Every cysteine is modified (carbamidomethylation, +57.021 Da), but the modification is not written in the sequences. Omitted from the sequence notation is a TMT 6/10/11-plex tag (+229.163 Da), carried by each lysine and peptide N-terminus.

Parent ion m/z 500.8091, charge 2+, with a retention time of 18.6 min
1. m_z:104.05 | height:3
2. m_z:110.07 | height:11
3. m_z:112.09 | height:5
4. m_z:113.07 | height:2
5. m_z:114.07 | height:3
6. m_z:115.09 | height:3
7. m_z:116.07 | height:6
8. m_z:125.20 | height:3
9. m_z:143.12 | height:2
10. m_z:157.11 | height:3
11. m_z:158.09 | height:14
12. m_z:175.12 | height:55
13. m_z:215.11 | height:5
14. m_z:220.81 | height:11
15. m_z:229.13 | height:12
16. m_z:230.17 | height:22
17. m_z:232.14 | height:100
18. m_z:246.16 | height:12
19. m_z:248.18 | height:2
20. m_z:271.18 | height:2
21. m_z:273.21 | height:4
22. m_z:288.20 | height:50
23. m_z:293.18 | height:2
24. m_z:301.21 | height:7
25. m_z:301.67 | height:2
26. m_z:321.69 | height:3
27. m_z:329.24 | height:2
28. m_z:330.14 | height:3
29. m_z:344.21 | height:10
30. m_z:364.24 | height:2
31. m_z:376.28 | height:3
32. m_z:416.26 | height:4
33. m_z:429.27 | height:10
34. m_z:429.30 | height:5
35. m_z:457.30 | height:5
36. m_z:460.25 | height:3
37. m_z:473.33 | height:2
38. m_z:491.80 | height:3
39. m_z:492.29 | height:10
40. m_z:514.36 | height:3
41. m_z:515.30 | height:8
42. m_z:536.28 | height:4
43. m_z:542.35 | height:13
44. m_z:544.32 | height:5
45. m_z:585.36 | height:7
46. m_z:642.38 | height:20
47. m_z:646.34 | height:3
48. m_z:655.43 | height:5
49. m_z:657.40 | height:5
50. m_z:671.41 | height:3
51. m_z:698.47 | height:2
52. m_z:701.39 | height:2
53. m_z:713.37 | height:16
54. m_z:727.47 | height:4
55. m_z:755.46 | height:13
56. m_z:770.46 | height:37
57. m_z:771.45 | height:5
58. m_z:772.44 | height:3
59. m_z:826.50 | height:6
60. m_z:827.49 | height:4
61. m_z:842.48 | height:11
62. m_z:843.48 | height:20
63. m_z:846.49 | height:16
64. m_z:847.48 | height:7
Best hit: NIQGIAR
Reliability: 0.99
Calculated monoisotopic mass: 999.6028 Da
Error: +0.8 ppm
Intensity explained: 35%
Protein: PAS domain S-box protein (DQK91_16350, A0A6P1ZER2)
Location: 344-350
Taxon: Oceanidesulfovibrio marinus
Measured neutral mass: 999.604 Da
Residues the ladder does not order: none
Peak labels: 112.09 [imm(R-NH3)]; 157.11 [y1-H2O]; 158.09 [y1-NH3]; 175.12 [y1]; 229.13 [y2-NH3]; 230.17 [cleaved tag]; 246.16 [y2]; 344.21 [b1]; 416.26 [y4]; 429.30 [a2]; 457.30 [b2]; 491.80 [precursor-H2O(2+)]; 492.29 [precursor-NH3(2+)]; 544.32 [y5]; 585.36 [b3]; 642.38 [b4]; 657.40 [y6]; 727.47 [a5]; 755.46 [b5]; 826.50 [b6]
Another precursor seems to contribute: AQIIDGR [z=2] - 232.14 [y2]; 429.27 [b2]; 460.25 [y4]; 542.35 [b3]; 655.43 [b4]; 701.39 [y6]; 770.46 [b5]; 827.49 [b6]

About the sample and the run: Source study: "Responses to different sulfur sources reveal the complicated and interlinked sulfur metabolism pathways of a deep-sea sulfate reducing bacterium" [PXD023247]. The biological source of the sample is Oceanidesulfovibrio marinus. Sample conditions: run type: fraction series; strain: CS1; material: cells. The enzyme used for digestion was trypsin. The fragmentation method was HCD, and the measurements were made on Q Exactive Plus.